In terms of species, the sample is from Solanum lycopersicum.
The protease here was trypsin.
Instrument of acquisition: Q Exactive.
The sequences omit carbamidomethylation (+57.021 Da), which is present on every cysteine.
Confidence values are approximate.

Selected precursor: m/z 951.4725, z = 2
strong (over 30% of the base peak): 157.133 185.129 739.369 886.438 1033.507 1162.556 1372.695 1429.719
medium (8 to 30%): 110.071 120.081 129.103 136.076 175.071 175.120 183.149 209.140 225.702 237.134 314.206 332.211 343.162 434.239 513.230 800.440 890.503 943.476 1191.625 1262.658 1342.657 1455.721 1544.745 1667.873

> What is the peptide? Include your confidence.
IASSNGPLEFFGFTTSAR
Posterior probability: 99%
Next best: none in contention

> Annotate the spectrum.
175.120 [y(1)+] | 434.239 [y(4)+] | 739.369 [y(7)+] | 886.438 [y(8)+] | 1033.507 [y(9)+] | 1162.556 [y(10)+] | 1372.695 [y(12)+] | 1429.719 [y(13)+] | 185.129 [b(2)+] | 513.230 [b(6)-NH3+] | 157.133 [a(2)+] | 175.071 [int SS] | 120.081 [Imm-F]

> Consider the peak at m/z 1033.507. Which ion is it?
Assignment for m/z 1033.507: y(9)+, i.e. the last 9 residues (FFGFTTSAR), charge 1+.

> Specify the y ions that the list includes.
y1, y4, y7, y8, y9, y10, y12 and y13.